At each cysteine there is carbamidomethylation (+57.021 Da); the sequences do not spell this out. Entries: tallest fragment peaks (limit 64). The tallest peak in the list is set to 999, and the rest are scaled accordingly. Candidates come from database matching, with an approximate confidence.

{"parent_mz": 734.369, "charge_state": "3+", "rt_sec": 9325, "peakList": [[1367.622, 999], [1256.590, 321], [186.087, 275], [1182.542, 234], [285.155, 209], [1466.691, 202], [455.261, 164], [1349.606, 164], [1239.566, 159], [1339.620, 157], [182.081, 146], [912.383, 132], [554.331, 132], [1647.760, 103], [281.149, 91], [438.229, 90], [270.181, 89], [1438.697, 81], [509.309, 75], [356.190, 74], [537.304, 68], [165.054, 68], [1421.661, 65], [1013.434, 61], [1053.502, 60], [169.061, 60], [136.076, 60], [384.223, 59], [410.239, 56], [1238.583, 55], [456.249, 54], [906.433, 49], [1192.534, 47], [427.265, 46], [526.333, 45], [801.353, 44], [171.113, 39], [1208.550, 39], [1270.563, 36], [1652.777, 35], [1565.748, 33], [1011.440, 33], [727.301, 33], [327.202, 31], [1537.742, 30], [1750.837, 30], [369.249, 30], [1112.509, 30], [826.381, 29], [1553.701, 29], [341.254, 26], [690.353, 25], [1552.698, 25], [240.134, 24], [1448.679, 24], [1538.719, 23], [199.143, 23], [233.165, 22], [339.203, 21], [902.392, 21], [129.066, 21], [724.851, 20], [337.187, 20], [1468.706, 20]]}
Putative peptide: GQVVAVPGSITPHTDFEGQVY
Probability: 0.90
Calculated monoisotopic mass: 2200.0800 Da
Explained intensity: 30%
Bonds covered: 8 of 20
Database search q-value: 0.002
Protein match: Elongation factor Tu (tuf, A0A0V8RY98)
Taxon: Schaalia odontolytica
Measured neutral mass: 2200.085 Da
Order not fixed by the main ion series: G1-Q2, P7-T11, P12-Q19
Fragment matches: b2 = 186.087, b3 = 285.155, b5 = 455.261, y1 = 182.081, b6 = 554.331, y15 = 1647.760, y2 = 281.149, VVA internal = 270.181, b6-NH3 = 537.304, b2-NH3 = 169.061, Y immonium = 136.076, b4 = 384.223, y10 = 1192.534, a5 = 427.265, a6 = 526.333, PHTDFE internal = 727.301, QVV internal = 327.202, VVAV internal = 369.249

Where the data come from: Source organism: Schaalia odontolytica. Sample conditions: material: cell wall; medium: brain heart infusion (BHI) broth; time: 24 h growth; extract: mutanolysin-released cell wall proteins. Proteolysis: trypsin. The mass spectrometer used for acquisition was Orbitrap Fusion.